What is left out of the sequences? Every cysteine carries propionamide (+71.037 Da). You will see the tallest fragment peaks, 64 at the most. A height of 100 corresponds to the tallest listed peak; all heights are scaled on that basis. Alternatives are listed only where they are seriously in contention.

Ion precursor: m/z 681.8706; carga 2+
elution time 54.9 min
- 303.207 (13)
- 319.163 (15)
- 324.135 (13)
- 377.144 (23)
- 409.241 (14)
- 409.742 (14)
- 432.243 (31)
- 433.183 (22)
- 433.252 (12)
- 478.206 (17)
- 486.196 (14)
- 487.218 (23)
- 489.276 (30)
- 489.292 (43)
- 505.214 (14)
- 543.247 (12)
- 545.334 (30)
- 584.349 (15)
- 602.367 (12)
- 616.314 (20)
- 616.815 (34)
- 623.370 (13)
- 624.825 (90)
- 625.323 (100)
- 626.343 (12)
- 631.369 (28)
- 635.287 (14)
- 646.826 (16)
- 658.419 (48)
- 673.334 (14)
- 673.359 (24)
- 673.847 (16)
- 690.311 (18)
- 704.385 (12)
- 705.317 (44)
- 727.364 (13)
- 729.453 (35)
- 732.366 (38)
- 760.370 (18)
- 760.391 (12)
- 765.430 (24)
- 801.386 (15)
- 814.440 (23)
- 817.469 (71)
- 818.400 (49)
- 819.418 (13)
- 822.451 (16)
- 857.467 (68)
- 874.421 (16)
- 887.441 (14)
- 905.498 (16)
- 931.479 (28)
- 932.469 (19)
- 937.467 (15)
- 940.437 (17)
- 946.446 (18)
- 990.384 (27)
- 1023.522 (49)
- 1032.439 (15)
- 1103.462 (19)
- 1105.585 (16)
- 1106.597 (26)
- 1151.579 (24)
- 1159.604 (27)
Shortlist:
- KENDFALIIDGK (99%)
Mods: none; Formula: C61H99N15O20; Calculated mass: 1361.7191 Da; Mass error: +5.5 ppm; Explained intensity: 25%; Cleavages seen: 8 of 11; Order not shown by the fragments: K1-E2, N3-D4, G11-K12
Fragment assignments: 319.163 (y3); 432.243 (y4); 545.334 (y5); 658.419 (y6); 729.453 (y7); 1105.585 (y10); 487.218 (b4); 705.317 (b6); 818.400 (b7); 931.479 (b8); 1159.604 (b10); 801.386 (b7-NH3); 673.359 (precursor-NH3++); 377.144 (int NDF)

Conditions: Source species: Homo sapiens. Conditions of this sample: material: cerebral cortex; clinical group: Alzheimer disease; extract: sarkosyl-insoluble fraction. Proteins were digested with trypsin. Tandem mass spectra were obtained on timsTOF Pro.